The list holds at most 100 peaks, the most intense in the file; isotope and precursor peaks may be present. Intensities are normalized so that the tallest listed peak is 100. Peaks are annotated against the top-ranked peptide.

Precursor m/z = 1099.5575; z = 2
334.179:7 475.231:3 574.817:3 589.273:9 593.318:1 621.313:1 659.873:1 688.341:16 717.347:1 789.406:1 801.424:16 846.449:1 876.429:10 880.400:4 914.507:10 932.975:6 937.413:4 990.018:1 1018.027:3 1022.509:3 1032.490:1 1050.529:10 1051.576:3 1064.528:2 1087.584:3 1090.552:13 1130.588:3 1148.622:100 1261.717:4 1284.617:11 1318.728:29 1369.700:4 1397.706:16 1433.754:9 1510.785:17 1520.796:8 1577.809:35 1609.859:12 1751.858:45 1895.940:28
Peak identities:
334.179	b(3)
475.231	y(4)
574.817	y(10)++
589.273	y(5)
593.318	a(5)
621.313	b(5)
659.873	y(12)++
688.341	y(6)
789.406	y(15)++
801.424	y(7)
876.429	y(16)++
880.400	b(8)
914.507	y(8)
932.975	y(17)++
937.413	b(9)
1018.027	y(19)++
1032.490	b(10)-H2O
1051.576	y(9)
1090.552	p-H2O++
1148.622	y(10)
1261.717	y(11)
1284.617	b(12)
1318.728	y(12)
1369.700	a(13)
1397.706	b(13)
1433.754	y(13)
1510.785	b(14)
1520.796	y(14)
1577.809	y(15)
1609.859	b(15)
1751.858	y(16)
1895.940	b(18)
Candidates:
1. YGLLC(pam)GSDGLPHLIVNGDQR (prob. 90%)
Modifications: propionamide on C5 | Theoretical neutral mass: 2197.0950 Da | Precursor error: +2.5 ppm | Share of listed intensity explained: 95% | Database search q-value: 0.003 | Measured neutral mass: 2197.100 Da

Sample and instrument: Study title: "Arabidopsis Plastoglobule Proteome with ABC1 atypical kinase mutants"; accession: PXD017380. Derived from Arabidopsis thaliana. Conditions of this sample: strain: Col-0; time: 2.5 weeks growth; medium: soil, 16 hour photoperiod. Peptides were generated by digestion with trypsin. Instrument: Q Exactive.